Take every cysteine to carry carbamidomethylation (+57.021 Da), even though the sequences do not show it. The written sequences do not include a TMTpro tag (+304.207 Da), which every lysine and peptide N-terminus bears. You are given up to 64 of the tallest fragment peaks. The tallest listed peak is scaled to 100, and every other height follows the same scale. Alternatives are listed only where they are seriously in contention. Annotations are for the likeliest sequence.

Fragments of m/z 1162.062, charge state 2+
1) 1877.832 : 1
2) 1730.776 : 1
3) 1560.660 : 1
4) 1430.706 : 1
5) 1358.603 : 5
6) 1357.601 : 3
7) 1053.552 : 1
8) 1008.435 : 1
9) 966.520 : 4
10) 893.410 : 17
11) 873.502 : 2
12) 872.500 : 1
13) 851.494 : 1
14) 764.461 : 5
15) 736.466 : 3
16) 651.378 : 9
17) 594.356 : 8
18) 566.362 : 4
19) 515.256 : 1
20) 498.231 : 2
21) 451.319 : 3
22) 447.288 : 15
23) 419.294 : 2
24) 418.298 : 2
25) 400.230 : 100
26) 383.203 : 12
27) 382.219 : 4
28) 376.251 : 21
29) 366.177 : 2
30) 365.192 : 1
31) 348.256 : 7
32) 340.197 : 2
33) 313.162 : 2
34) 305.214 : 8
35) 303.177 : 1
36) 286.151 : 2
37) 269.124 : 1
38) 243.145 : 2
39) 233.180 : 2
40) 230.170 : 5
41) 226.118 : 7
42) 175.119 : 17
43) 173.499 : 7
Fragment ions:
175.119  y_1
226.118  internal PQ
286.151  y_2-NH3
303.177  y_2
305.214  whole tag
348.256  a_1
376.251  b_1
382.219  y_3-H2O
383.203  y_3-NH3
400.230  y_3
419.294  a_2
447.288  b_2
498.231  y_4-NH3
515.256  y_4
566.362  a_3
594.356  b_3
651.378  b_4
736.466  a_5
764.461  b_5
851.494  b_6
893.410  y_8
966.520  b_7
1008.435  y_9
1053.552  b_8
1357.601  y_12
1430.706  b_11
Proposed peptide: AAFGISDSYVDGSSFDPQR 0.99
Modified residues: only the fixed ones
Chemical formula: C96[13C]7H152N24[15N]2O35

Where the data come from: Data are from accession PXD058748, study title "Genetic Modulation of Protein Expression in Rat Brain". Sample source (organism): Rattus norvegicus. The sample: material: whole brain. Cleaved with trypsin. The mass spectrometer used was Orbitrap Fusion, with HCD as the fragmentation method.